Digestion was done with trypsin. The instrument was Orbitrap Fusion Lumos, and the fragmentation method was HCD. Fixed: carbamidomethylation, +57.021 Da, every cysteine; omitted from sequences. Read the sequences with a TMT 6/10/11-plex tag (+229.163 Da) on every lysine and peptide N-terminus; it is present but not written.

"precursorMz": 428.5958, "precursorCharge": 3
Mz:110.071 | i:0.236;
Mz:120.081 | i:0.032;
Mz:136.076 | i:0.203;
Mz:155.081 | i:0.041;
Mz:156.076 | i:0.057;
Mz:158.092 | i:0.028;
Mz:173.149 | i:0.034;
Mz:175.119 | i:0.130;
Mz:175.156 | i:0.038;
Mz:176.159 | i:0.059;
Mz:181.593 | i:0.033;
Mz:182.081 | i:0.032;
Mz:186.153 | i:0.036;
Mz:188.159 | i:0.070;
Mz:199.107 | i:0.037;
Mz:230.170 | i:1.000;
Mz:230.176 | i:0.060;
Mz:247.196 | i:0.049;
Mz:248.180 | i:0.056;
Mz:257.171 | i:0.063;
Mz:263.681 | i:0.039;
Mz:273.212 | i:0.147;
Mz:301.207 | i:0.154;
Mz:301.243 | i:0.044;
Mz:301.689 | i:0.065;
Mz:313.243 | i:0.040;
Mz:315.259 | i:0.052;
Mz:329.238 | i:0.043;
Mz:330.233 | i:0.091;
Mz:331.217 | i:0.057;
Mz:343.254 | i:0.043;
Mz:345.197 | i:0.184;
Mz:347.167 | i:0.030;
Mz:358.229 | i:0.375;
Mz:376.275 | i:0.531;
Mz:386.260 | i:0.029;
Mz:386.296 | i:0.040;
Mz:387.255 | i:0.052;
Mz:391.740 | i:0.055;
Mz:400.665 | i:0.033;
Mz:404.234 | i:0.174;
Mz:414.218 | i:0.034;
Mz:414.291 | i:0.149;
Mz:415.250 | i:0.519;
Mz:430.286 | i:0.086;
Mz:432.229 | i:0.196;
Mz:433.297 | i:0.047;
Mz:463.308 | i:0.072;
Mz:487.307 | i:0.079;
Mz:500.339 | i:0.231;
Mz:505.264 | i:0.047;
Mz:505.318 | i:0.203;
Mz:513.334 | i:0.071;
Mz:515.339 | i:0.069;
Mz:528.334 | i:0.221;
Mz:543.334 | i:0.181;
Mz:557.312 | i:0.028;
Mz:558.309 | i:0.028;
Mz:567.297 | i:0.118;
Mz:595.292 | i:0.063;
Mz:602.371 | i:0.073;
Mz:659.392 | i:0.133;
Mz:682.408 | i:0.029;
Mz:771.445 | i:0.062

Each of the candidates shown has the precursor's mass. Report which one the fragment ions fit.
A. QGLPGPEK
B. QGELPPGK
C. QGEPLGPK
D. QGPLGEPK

A
Per candidate, the matched b and y ions number 9 for A, 4 for B, 3 for C and 7 for D.

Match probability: 0.99
Fragment matches:
  376.275 y1
  505.318 y2
  602.371 y3
  301.689 y3²⁺
  659.392 y4
  358.229 b1
  415.250 b2
  528.334 b3
  682.408 b5
  487.307 y2-H2O
  330.233 a1
  387.255 a2
  500.339 a3
  230.170 whole tag